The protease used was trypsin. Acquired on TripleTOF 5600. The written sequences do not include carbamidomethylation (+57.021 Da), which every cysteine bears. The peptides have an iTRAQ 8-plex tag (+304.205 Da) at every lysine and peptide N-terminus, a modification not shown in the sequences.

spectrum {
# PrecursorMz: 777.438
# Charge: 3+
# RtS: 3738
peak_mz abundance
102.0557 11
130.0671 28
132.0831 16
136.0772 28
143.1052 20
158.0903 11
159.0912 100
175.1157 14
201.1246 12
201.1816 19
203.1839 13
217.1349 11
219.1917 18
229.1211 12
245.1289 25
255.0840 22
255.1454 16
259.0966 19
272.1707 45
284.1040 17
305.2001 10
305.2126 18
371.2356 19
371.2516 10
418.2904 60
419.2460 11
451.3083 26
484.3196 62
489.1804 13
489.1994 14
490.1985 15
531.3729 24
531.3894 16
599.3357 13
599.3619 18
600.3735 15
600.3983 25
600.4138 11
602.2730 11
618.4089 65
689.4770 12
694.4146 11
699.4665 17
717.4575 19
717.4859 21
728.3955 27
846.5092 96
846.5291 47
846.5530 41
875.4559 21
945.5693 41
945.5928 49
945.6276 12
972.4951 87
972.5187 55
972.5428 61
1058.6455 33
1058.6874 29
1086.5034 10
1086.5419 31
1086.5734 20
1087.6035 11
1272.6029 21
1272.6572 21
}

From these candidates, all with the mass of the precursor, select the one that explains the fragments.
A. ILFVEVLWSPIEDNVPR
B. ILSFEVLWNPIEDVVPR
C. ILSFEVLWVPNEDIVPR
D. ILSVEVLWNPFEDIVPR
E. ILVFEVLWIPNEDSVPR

(D)

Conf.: very high
Assignments:
| m/z | ion |
|---|---|
| 175.1157 | y(1) |
| 272.1707 | y(2) |
| 371.2356 | y(3) |
| 484.3196 | y(4) |
| 599.3619 | y(5) |
| 728.3955 | y(6) |
| 875.4559 | y(7) |
| 972.5187 | y(8) |
| 1086.5734 | y(9) |
| 1272.6572 | y(10) |
| 418.2904 | b(1) |
| 531.3729 | b(2) |
| 618.4089 | b(3) |
| 717.4859 | b(4) |
| 846.5291 | b(5) |
| 945.5928 | b(6) |
| 1058.6874 | b(7) |
| 158.0903 | y(1)-NH3 |
| 255.1454 | y(2)-NH3 |
| 600.3983 | b(3)-H2O |
| 699.4665 | b(4)-H2O |
| 201.1246 | internal-LS |
| 217.1349 | internal-PF-CO |
| 245.1289 | internal-PF |
| 489.1994 | internal-PFED |
| 102.0557 | imm E |
| 159.0912 | imm W |
| 305.2126 | cleaved tag |